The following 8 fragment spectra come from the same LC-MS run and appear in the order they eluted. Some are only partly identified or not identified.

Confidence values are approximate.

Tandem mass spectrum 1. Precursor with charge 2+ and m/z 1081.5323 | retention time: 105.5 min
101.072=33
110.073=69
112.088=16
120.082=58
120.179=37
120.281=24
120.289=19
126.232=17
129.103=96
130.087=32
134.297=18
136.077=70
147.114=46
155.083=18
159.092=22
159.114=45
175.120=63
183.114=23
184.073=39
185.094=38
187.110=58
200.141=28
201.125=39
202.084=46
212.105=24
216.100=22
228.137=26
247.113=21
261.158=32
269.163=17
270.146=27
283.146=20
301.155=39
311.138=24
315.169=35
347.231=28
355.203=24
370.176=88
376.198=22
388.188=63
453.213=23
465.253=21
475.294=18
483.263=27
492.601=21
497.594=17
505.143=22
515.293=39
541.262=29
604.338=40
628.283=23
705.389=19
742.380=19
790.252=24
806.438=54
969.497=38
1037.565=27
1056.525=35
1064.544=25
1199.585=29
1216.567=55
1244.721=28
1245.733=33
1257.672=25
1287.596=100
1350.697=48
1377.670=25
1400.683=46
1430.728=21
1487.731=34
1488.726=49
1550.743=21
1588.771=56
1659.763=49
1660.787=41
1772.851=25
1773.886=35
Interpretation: SVNSLATSLAC(cam)SYTTEQSLK at M+2 - 99%
Formula: C90H150N24O35S
Share of listed intensity explained: 52%
Protein: L-serine ammonia-lyase (CHA1, A0A1D8PGA8)
Taxon: Candida albicans
Ions assigned: 1287.596 [y11] | 129.103 [y1-H2O] | 370.176 [b4-H2O] | 136.077 [Y immonium] | 388.188 [b4] | 187.110 [b2] | 1588.771 [y14] | 1216.567 [y10] | 806.438 [y7] | 1488.726 [y13 M+1] | 1400.683 [y12] | 147.114 [y1] | 202.084 [internal NS] | 159.114 [a2] | 604.338 [y5] | 184.073 [internal NS-H2O] | 301.155 [b3] | 201.125 [internal SL] | 969.497 [y8] | 315.169 [internal NSL] | 1056.525 [y9] | 1487.731 [y13] | 101.072 [Q immonium] | 130.087 [y1-NH3] | 347.231 [y3] | 483.263 [b5-H2O] | 183.114 [internal SL-H2O] | 216.100 [internal QS] | 283.146 [b3-H2O] | 742.380 [b8-H2O] | 705.389 [y6] | 475.294 [y4]

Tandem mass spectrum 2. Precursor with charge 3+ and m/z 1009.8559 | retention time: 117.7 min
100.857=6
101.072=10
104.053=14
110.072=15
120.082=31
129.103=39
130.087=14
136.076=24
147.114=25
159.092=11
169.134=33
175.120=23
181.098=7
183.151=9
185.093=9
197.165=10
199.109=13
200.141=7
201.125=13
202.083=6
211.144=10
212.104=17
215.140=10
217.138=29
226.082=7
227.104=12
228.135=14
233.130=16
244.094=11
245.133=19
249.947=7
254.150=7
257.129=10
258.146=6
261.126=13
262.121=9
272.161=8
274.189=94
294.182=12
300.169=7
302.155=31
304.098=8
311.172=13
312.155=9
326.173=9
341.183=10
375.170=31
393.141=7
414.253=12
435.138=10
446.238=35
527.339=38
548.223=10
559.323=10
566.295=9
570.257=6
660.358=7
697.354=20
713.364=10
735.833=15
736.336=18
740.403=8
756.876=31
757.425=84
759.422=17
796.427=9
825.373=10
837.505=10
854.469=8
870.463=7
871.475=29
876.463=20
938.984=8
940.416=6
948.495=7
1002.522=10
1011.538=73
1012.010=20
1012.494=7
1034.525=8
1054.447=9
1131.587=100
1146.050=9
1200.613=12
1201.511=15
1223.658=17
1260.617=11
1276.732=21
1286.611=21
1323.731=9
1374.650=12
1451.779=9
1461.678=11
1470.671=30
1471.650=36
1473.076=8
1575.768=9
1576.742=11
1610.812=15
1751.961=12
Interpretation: KVWLPNVGTLDVQNSNEPYNPTIGDVR at M+2 - 35%; KVWLPNVGTLDVQN(deam)SNEPYNPTIGDVR at M+1 - 25%; KVWLPN(deam)VGTLDVQNSNEPYNPTIGDVR at M+1 - 15%; KVWLPNVGTLDVQ(deam)NSNEPYNPTIGDVR at M+1 - 15%
Either deamidation, or the instrument picked a heavier isotope.
Protein: P-type Na(+) transporter (ENA21, Q5A5B0)
Taxon: Candida albicans
Ions assigned (first sequence): 1131.587 [y10] | 274.189 [y2] | 757.425 [y7] | 527.339 [b4] | 446.238 [y4] | 375.170 [internal PYN] | 871.475 [y8] | 136.076 [Y immonium] | 175.120 [y1] | 311.172 [internal PNV] | 1374.650 [y12] | 414.253 [b3] | 1260.617 [y11] | 159.092 [W immonium] | 101.072 [Q immonium] | 837.505 [b7] | 211.144 [b2-NH3] | 559.323 [y5] | 566.295 [y10++] | 1575.768 [y14] | 272.161 [internal GTL] | 740.403 [y7-NH3] | 1034.525 [y9] | 938.984 [b17-H2O++] | 254.150 [internal GTL-H2O] | 258.146 [internal VGT]

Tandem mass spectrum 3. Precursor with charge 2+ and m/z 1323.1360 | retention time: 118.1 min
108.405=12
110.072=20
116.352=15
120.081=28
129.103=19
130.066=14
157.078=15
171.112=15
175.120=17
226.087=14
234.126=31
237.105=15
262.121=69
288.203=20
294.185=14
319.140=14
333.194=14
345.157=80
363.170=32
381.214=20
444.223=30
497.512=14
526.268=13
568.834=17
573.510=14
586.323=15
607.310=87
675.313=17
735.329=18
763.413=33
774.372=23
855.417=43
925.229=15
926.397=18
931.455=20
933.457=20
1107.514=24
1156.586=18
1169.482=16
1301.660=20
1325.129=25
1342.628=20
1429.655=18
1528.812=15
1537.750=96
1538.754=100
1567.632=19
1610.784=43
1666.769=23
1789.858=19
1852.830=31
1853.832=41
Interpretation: NFTVGSSVWEPVGEGKDFTPESFK at M+1 - 90%
Formula: C121H174N28O39
Share of listed intensity explained: 55%
Protein: NADH dehydrogenase [ubiquinone] iron-sulfur protein 3, mitochondrial (ALI1, A0A1D8PJ73)
Taxon: Candida albicans
Ions assigned: 1538.754 [y14 M+1] | 1537.750 [y14] | 607.310 [y5] | 345.157 [b3-H2O] | 262.121 [b2] | 855.417 [y7] | 363.170 [b3] | 234.126 [a2] | 444.223 [b4-H2O] | 120.081 [F immonium] | 1107.514 [b10] | 774.372 [b8-H2O] | 1666.769 [y15] | 1342.628 [b13-H2O] | 381.214 [y3] | 1789.858 [b17] | 129.103 [y1-H2O] | 675.313 [b7-H2O] | 294.185 [y2]

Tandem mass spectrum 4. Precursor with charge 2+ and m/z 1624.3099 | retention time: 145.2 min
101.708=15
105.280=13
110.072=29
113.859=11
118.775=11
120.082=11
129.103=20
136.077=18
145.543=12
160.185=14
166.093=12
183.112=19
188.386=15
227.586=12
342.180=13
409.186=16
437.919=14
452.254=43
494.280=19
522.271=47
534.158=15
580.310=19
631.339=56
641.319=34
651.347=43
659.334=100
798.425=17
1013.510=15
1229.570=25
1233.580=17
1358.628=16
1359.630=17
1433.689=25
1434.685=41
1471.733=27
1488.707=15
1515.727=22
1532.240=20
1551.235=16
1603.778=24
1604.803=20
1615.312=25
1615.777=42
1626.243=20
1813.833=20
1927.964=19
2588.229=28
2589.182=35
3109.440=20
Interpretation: SPSHLHPMAQ(deam)FSIAVTALESESQFAQAYAK - 75%; SPSHLHPMAQFSIAVTALESESQFAQAYAK at M+1 - 15%
Either deamidation, or the instrument picked a heavier isotope.
Protein: Citrate synthase (CIT1, A0A1D8PSH3)
Taxon: Candida albicans
Ions assigned (first sequence): 659.334 [b6] | 631.339 [a6] | 522.271 [b5] | 452.254 [y4] | 651.347 [y6] | 1615.777 [parent-NH3++] | 1434.685 [b13] | 641.319 [b6-H2O] | 110.072 [H immonium] | 1471.733 [y13] | 1615.312 [parent-H2O++] | 1229.570 [y11] | 1515.727 [b28++] | 1532.240 [y28++] | 129.103 [y1-H2O] | 1604.803 [b15] | 580.310 [y5] | 136.077 [Y immonium] | 1359.630 [y12 M+1] | 798.425 [y7] | 409.186 [b4] | 1358.628 [y12] | 1551.235 [b29++] | 1013.510 [y9] | 1488.707 [y27++] | 120.082 [F immonium]

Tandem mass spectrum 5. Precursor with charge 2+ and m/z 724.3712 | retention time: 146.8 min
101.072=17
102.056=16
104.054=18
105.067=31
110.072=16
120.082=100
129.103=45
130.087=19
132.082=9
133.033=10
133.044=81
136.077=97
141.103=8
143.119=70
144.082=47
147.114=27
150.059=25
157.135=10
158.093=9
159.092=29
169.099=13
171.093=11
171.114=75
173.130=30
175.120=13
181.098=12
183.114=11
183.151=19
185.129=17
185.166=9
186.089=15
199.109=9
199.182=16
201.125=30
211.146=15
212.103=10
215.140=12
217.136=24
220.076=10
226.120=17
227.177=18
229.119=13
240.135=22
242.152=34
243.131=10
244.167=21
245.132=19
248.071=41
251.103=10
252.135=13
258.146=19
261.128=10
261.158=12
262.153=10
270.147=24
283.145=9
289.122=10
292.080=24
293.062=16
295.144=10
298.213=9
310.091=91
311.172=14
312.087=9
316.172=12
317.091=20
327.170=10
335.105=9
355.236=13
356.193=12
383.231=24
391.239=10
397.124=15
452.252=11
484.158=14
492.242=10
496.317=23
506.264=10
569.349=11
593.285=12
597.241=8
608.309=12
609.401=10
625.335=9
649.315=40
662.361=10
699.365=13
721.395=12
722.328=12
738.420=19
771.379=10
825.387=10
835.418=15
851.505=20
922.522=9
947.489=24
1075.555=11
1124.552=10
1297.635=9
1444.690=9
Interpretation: GLANPTALLLSSC(cam)M - 99%
Formula: C61H106N16O20S2
Share of listed intensity explained: 33%
Protein: Isocitrate dehydrogenase [NAD] subunit 2, mitochondrial (IDH2, A0A1D8PGS5)
Taxon: Candida albicans
Ions assigned: 310.091 [y2] | 133.044 [C(cam) immonium] | 171.114 [b2] | 143.119 [a2] | 242.152 [b3] | 150.059 [y1] | 292.080 [y2-H2O] | 270.147 [internal PTA] | 383.231 [internal PTAL] | 496.317 [internal PTALL] | 851.505 [b9] | 317.091 [internal SSC(cam)-H2O] | 738.420 [b8] | 104.054 [M immonium] | 397.124 [y3] | 484.158 [y4] | 252.135 [internal PTA-H2O] | 608.309 [b7-NH3] | 721.395 [b8-NH3] | 356.193 [b4] | 609.401 [internal PTALLL] | 625.335 [b7] | 335.105 [internal SSC(cam)] | 298.213 [internal ALL] | 597.241 [y5]

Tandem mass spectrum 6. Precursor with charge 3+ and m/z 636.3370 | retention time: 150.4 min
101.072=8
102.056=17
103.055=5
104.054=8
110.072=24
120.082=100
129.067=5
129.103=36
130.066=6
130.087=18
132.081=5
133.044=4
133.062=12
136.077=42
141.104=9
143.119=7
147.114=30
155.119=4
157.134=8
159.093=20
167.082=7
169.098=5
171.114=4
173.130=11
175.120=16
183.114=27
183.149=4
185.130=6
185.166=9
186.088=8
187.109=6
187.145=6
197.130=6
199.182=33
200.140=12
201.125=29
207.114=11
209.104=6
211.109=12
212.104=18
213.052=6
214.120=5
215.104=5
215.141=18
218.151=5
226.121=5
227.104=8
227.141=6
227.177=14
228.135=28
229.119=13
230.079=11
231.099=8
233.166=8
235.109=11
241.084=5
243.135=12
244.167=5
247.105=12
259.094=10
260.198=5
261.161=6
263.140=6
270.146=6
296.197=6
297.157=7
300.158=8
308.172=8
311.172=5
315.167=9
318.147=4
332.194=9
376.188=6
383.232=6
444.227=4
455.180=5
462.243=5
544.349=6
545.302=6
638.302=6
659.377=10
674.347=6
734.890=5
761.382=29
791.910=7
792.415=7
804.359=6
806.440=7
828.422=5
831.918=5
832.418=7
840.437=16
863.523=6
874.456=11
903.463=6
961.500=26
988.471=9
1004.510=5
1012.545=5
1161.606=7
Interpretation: LNPNVDELALFDIVNAK, carrying a sodium ion in place of a proton (+21.982 Da) at an undetermined site - 90%
Protein: Malate dehydrogenase (MDH1-3, Q5A5S6)
Taxon: Candida albicans
Ions assigned: 120.082 [F immonium] | 129.103 [y1-H2O] | 147.114 [y1] | 201.125 [y2-NH3] | 228.135 [b2] | 130.087 [y1-NH3] | 102.056 [E immonium] | 840.437 [y15++] | 211.109 [b2-NH3] | 200.140 [a2] | 659.377 [y6] | 315.167 [y3-NH3] | 332.194 [y3] | 988.471 [b9] | 792.415 [y14++ M+1] | 832.418 [y15-NH3++ M+1] | 806.440 [y7] | 791.910 [y14++] | 544.349 [y5] | 376.188 [internal LFD] | 804.359 [b7] | 218.151 [y2] | 831.918 [y15-NH3++] | 734.890 [y13++] | 311.172 [internal PNV]

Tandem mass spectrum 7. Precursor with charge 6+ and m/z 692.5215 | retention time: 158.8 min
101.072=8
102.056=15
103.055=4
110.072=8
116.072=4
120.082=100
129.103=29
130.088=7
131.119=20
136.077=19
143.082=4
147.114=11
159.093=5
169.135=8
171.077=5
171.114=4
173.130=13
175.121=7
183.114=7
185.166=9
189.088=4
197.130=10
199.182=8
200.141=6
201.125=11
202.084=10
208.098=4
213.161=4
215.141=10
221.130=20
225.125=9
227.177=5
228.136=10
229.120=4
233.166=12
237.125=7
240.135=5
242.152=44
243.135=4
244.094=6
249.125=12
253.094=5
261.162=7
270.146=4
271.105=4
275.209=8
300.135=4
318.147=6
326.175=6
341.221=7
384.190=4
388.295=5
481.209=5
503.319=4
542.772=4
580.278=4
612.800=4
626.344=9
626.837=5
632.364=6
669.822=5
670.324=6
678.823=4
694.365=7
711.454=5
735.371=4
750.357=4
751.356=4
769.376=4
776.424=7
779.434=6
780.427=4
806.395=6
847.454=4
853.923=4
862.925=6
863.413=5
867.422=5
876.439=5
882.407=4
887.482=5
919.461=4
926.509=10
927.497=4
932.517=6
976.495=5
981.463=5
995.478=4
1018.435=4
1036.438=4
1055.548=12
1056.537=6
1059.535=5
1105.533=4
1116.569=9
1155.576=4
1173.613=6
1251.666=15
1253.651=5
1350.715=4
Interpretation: LQVADNKDEAASNISTFLNSSIVEHDVPVEFFEDLKK at M+1 - 95%
Formula: C184H286N46O63
Share of listed intensity explained: 46%
Protein: Elongation factor 3 (CEF3, P25997)
Taxon: Candida albicans
Ions assigned: 120.082 [F immonium] | 242.152 [b2] | 129.103 [y1-H2O] | 102.056 [E immonium] | 1251.666 [y10] | 1055.548 [y8] | 147.114 [y1] | 926.509 [y7] | 225.125 [b2-NH3] | 626.344 [y10++] | 1116.569 [y19++] | 101.072 [Q immonium] | 110.072 [H immonium] | 275.209 [y2] | 341.221 [b3] | 130.088 [y1-NH3] | 326.175 [internal PVE] | 779.434 [y6] | 670.324 [b13-H2O++ M+1] | 632.364 [y5] | 388.295 [y3] | 867.422 [b8-NH3] | 669.822 [b13-H2O++] | 481.209 [internal VEHD] | 1059.535 [y18++] | 678.823 [b13++] | 612.800 [b12-H2O++] | 503.319 [y4] | 1155.576 [b11] | 542.772 [b10++] | 735.371 [b14++] | 995.478 [b9-H2O]

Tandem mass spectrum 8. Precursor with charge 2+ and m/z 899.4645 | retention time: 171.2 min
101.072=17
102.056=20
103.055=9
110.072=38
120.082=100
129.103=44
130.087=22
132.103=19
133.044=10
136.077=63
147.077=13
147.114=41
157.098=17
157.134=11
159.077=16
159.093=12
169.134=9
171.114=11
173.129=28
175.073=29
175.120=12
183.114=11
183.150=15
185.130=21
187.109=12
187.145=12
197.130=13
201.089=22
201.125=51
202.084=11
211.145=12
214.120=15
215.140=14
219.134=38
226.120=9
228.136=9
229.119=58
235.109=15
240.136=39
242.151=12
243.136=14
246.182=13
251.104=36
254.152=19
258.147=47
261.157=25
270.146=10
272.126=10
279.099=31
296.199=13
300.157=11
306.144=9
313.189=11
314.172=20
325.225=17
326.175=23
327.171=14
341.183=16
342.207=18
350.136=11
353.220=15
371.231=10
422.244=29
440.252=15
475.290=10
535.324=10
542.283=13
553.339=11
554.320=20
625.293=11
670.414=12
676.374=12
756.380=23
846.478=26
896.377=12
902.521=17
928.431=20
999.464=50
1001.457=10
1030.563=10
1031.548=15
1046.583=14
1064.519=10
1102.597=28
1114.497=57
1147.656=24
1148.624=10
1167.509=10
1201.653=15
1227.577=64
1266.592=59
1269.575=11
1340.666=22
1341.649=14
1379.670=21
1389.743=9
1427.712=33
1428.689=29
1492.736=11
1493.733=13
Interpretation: VGTLSILDAGDSDILSSI plus a sodium ion in place of a proton (+21.982 Da), site not determined - 90%
Protein: Large ribosomal subunit protein eL30 (RPL30, A0A1D8PM75)
Taxon: Candida albicans
Ions assigned: 1227.577 [y12] | 1266.592 [b13] | 1114.497 [y11] | 201.125 [y2-H2O] | 999.464 [y10] | 258.147 [b3] | 129.103 [a2] | 240.136 [b3-H2O] | 219.134 [y2] | 1427.712 [y14] | 756.380 [y7] | 1340.666 [y13] | 1379.670 [b14] | 928.431 [y9] | 132.103 [y1] | 342.207 [internal ILD] | 157.098 [b2] | 353.220 [b4-H2O] | 440.252 [b5-H2O] | 300.157 [internal LDA] | 553.339 [b6-H2O] | 371.231 [b4]

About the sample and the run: The specimen is from Candida albicans. The sample: material: isolated mitochondria; extract: FASP trypsin digest. Enzymatic digestion was performed using trypsin. Instrument and fragmentation method: LTQ Orbitrap Elite, HCD.